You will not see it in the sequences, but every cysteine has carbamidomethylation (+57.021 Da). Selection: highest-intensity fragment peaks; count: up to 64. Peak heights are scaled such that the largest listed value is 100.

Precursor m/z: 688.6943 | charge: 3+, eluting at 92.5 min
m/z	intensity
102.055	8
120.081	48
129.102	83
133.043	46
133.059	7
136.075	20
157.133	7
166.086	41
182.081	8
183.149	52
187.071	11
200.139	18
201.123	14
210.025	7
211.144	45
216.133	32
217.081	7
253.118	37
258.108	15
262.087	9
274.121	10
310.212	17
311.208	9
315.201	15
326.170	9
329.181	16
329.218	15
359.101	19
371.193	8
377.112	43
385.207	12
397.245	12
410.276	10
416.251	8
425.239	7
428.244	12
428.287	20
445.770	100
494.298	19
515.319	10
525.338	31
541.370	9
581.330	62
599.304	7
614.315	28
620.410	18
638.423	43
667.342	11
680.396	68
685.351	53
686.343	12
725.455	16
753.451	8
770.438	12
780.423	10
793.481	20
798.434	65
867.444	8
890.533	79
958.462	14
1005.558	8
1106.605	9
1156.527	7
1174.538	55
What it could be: {"AKEVGEAICTDPLVSKISF": "99%"}
Modified residues: only the fixed ones | Molecular formula: C91H150N22O30S | Explained intensity: 83% | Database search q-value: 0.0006 | Source protein: Succinate-semialdehyde dehydrogenase, mitochondrial (ALDH5A1, P51649) | Protein positions: 264-282 | Neutral mass: 2063.061 Da
What each peak is: 445.770 -> y8^2, 890.533 -> y8, 680.396 -> y6, 798.434 -> b8, 581.330 -> y5, 1174.538 -> b11, 685.351 -> b7, 183.149 -> PL-CO internal, 120.081 -> F immonium, 133.043 -> C(cam) immonium, 211.144 -> PL internal, 638.423 -> PLVSKI internal, 377.112 -> CTD internal, 166.086 -> y1, 253.118 -> y2, 216.133 -> SK internal, 525.338 -> PLVSK internal, 614.315 -> b6, 428.287 -> LVSK internal, 793.481 -> y7, 359.101 -> CTD-H2O internal, 494.298 -> y4, 200.139 -> b2, 310.212 -> PLV internal, 329.181 -> b3, 329.218 -> SKI internal, 258.108 -> GEA internal, 315.201 -> VSK internal, 958.462 -> b9, 201.123 -> IS internal, 770.438 -> a8, 397.245 -> y7^2, 667.342 -> b7-H2O, 187.071 -> GE internal, 274.121 -> IC internal, 780.423 -> b8-H2O, 326.170 -> DPL internal, 262.087 -> CT internal, 311.208 -> SKI-H2O internal, 1106.605 -> y10, 1005.558 -> y9, 416.251 -> SKIS internal, 102.055 -> E immonium, 371.193 -> GEAI internal, 1156.527 -> b11-H2O, 425.239 -> DPLV internal, 217.081 -> TD internal

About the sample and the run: The biological material was derived from Homo sapiens. The digestion used chymotrypsin. Fragmentation by HCD; spectra measured on Q Exactive Plus.